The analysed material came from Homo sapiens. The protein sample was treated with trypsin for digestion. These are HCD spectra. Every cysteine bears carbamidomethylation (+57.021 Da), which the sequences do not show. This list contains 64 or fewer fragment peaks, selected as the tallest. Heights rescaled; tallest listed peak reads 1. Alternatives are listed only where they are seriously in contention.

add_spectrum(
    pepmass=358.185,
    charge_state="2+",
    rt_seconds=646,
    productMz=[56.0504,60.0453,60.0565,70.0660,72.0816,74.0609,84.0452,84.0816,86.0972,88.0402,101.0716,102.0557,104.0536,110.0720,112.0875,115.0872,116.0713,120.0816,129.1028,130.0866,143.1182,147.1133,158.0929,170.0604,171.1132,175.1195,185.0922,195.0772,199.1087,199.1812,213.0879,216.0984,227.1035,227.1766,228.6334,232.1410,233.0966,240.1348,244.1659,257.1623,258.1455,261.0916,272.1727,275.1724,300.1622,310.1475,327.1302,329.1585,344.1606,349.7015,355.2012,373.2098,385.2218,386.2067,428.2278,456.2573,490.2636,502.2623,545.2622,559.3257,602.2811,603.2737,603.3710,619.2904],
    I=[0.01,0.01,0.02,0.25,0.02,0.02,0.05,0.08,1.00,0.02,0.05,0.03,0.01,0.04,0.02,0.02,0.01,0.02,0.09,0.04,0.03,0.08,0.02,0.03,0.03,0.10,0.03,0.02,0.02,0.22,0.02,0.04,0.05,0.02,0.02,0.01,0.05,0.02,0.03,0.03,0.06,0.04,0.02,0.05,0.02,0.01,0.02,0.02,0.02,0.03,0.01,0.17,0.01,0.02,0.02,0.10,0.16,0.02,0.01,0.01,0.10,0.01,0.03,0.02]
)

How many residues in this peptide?
A total of 7 residues.

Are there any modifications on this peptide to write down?
No, nothing to report.

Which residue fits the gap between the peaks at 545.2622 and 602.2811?
Between the peaks lies a gap of 57.0189, matching glycine (G), for which the residue mass is 57.0215.

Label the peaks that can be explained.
{"147.1133": "y1", "373.2098": "y3", "545.2622": "y5", "602.2811": "y6", "171.1132": "b2", "129.1028": "y1-H2O", "130.0866": "y1-NH3", "258.1455": "y2-H2O", "355.2012": "y3-H2O", "143.1182": "a2", "185.0922": "internal DP-CO", "199.1087": "internal PE-CO", "213.0879": "internal DP", "227.1035": "internal PE", "327.1302": "internal GGDP", "70.0660": "imm. P", "84.0452": "imm. E-H2O", "84.0816": "imm. K-NH3", "86.0972": "imm. L/I", "88.0402": "imm. D", "102.0557": "imm. E"}

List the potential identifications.
LGGDPEK
Certainty: high
Could also be: none

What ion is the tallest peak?
The ion observed at m/z 86.0972 is imm. L/I. It represents the immonium ion of leucine or isoleucine.

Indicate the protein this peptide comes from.
Cytoplasmic aconitate hydratase (ACO1, P21399), residues 107 to 113; number of other genes with the same peptide: 1.

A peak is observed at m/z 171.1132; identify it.
The ion b2 gives the peak at m/z 171.1132; it corresponds to the first 2 residues (LG), charge 1+.